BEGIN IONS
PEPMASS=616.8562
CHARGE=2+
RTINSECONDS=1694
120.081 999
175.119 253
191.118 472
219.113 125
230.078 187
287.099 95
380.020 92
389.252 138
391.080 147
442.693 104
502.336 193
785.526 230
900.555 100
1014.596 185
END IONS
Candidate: AFNDGLIILTR
Probability correct: 99%
Also possible: none in contention
Modifications: none; Formula: C56H93N15O16; Monoisotopic mass: 1231.6925 Da; Observed mass: 1231.698 Da; Order not shown by the fragments: A1-F2, G5-I7, L9-T10
What each peak is: Imm-F at 120.08, y1 at 175.12, a2 at 191.12, b2 at 219.11, int. ND at 230.08, int. NDG at 287.10, y3 at 389.25, y4 at 502.34, y7 at 785.53, y8 at 900.56, y9 at 1014.60

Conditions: The peptides result from digestion with trypsin. Acquired on Q Exactive.